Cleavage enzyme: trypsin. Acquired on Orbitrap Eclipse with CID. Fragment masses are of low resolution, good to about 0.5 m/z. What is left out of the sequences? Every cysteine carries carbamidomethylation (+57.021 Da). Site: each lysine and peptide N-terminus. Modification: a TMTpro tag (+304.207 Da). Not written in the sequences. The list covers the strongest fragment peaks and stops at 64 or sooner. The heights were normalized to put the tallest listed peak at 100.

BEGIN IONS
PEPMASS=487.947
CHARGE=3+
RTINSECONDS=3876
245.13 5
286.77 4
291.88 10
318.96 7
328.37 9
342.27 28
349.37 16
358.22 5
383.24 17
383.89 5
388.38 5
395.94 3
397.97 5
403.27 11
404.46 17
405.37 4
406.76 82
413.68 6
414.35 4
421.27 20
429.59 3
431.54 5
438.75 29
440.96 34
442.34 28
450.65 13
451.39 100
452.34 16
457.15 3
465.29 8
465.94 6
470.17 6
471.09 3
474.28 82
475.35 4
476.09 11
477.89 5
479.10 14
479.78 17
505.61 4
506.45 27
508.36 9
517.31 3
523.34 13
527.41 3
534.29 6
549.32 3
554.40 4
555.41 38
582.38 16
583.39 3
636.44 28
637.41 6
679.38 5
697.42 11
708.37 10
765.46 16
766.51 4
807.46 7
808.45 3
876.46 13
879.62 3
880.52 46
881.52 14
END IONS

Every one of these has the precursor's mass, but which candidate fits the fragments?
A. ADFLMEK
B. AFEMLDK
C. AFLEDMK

Choice C, AFLEDMK. Ion types: b and y; matched: 1 for A, 5 for B and 11 for C.

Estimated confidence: high, 98%
Peak assignments:
451.39  y1
880.52  b5
440.96  b5++
636.44  b3
506.45  b6++
383.24  b4++
765.46  b4
452.34  y1 M+1
349.37  y3++
582.38  y2
881.52  b5 M+1
523.34  b2
697.42  y3
291.88  y2++
413.68  y4++
637.41  b3 M+1
679.38  y3-H2O
766.51  b4 M+1
583.39  y2 M+1